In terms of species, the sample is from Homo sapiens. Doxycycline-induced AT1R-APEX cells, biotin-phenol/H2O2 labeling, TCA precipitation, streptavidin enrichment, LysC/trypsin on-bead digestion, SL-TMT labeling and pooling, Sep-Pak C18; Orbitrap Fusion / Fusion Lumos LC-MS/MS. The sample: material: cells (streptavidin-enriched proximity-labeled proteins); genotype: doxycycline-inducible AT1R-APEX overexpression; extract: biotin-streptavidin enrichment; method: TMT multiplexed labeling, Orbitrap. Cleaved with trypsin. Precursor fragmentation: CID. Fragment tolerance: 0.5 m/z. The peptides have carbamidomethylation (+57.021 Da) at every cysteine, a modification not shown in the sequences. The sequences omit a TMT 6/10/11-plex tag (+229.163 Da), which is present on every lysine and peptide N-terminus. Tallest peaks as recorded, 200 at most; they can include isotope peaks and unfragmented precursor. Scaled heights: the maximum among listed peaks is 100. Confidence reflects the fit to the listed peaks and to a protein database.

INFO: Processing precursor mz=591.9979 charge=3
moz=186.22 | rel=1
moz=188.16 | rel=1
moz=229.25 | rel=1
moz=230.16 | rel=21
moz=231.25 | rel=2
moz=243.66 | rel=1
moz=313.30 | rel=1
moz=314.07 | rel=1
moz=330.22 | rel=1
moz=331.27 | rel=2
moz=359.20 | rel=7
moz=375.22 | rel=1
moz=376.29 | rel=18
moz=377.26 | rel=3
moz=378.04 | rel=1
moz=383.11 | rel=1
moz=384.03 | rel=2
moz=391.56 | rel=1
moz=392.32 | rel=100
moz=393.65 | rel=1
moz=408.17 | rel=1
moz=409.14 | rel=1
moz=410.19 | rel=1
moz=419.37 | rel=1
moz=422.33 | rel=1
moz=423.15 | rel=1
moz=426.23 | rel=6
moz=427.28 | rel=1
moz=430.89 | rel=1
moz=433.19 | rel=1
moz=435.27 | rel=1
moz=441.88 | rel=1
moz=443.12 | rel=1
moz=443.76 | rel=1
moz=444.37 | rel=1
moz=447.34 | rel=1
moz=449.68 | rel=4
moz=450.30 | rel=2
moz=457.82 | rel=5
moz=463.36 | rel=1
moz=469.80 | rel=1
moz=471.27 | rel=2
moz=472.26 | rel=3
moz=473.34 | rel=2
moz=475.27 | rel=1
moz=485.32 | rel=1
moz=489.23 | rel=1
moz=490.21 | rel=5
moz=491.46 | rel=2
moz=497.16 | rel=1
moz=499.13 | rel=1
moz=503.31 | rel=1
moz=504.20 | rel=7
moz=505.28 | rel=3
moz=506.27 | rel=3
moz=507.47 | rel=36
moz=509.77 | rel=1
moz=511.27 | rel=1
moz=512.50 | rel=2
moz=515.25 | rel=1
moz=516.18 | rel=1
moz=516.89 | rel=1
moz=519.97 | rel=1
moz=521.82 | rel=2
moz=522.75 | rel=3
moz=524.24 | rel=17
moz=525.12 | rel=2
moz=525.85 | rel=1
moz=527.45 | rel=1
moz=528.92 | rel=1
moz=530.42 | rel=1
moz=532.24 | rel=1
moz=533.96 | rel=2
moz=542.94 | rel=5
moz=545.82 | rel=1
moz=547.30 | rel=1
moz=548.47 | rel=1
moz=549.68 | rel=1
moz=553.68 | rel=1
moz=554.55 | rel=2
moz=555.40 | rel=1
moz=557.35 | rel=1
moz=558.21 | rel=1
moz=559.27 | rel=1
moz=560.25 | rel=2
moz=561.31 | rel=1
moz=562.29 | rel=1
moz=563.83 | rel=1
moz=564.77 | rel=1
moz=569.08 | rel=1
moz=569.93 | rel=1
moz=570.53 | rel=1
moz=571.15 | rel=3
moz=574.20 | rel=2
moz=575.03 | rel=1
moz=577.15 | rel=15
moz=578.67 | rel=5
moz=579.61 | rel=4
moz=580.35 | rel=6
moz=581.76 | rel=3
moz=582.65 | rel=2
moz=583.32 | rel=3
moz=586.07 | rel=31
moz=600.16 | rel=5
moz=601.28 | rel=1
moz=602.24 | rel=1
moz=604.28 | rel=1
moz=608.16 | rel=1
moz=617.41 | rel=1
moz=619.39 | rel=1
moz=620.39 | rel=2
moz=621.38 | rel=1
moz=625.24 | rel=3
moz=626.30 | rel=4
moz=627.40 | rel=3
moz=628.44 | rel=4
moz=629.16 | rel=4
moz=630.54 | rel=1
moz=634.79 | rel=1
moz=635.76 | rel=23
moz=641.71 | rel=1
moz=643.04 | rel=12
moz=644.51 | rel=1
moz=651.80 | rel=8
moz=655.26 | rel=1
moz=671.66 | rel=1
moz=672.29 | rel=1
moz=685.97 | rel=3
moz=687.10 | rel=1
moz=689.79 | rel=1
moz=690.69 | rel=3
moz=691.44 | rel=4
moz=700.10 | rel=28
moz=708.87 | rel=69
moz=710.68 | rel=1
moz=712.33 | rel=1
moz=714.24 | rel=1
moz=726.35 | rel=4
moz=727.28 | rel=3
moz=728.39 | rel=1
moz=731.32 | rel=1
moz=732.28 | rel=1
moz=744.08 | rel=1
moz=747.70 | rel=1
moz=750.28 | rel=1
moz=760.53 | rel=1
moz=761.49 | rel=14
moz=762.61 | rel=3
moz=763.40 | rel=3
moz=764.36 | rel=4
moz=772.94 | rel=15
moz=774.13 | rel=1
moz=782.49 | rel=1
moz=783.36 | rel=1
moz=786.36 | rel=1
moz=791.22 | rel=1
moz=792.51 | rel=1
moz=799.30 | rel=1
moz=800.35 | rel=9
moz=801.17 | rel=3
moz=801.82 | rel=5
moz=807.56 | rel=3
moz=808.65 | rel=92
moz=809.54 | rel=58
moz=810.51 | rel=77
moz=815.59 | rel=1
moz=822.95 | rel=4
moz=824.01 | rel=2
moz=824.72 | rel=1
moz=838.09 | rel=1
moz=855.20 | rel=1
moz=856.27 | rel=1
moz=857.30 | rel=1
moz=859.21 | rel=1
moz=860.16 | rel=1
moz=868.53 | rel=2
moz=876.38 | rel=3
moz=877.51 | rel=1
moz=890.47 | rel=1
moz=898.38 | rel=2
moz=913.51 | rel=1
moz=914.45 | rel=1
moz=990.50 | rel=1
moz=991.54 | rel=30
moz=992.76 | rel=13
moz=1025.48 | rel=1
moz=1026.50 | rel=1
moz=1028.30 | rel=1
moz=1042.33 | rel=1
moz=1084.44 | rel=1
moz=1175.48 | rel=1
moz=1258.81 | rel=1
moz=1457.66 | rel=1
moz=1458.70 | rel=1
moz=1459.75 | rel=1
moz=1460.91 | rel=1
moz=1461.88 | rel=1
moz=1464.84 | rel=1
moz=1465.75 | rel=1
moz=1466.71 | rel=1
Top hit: ELQYIDAISNK with a sodium ion in place of a proton (+21.982 Da); the site is not settled
Confidence: 90%
Protein's organism: Homo sapiens
Fragment annotation: y1+ at 376.29; y2+ at 490.21; y3+ at 577.15; y5+ at 761.49; y6++ at 449.68; y9++ at 651.80; y10++ at 708.87; b3+ at 600.16; b4+ at 763.40; b5+ at 876.38; b6++ at 507.47; b7++ at 542.94; b10++ at 700.10; b3-NH3+ at 583.32; b9++ or y9-H2O++ at 643.04; precursor-H2O+++ at 586.07; y1+ isotope at 377.26; b3+ isotope at 601.28; y5+ isotope at 762.61; b5+ isotope at 877.51